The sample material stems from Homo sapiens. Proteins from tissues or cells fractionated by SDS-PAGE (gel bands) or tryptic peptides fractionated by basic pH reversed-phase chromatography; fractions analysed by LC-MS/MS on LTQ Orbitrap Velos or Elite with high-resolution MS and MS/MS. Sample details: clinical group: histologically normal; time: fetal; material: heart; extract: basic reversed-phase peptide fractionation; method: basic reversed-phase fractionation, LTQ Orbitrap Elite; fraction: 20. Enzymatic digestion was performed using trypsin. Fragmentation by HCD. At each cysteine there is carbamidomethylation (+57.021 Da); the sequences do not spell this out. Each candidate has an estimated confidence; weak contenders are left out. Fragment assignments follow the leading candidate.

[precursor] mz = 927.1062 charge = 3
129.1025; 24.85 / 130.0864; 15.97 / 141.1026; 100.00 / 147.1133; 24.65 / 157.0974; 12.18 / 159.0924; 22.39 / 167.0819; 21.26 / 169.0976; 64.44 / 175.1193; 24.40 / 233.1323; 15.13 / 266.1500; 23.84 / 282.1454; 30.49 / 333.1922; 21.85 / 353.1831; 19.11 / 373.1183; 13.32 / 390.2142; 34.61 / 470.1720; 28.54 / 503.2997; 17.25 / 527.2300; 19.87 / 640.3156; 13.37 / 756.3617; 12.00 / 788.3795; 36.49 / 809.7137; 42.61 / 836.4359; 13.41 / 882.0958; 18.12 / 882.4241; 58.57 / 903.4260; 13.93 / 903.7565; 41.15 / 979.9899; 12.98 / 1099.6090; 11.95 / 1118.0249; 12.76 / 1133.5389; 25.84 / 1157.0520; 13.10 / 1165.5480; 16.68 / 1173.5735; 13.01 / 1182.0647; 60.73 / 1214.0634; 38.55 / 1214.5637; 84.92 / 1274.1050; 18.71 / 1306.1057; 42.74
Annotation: 129.1025 [y1-H2O]; 130.0864 [y1-NH3]; 141.1026 [a2]; 147.1133 [y1]; 159.0924 [Imm-W]; 169.0976 [b2]; 266.1500 [b3]; 282.1454 [PPS internal]; 333.1922 [y2]; 353.1831 [b4]; 373.1183 [PCD internal]; 390.2142 [y3]; 470.1720 [PPCD internal]; 503.2997 [y4]; 836.4359 [y7]; 903.4260 [y23^3]; 903.7565 [y23^3 M+1]; 1133.5389 [y19-CH4SO^2]; 1165.5480 [y19^2]; 1182.0647 [y20-CH4SO^2]; 1214.0634 [y20^2]; 1214.5637 [y20^2 M+1]; 1274.1050 [y22-CH4SO^2]; 1306.1057 [y22^2]
Assignment: APPSPPCDITCLESFRDSM[Oxidation]VLGWK 0.90
PTMs: oxidation on M19 | Formula: C121H187N31O38S3 | Theoretical neutral mass: 2778.2815 Da | Observed mass: 2778.297 Da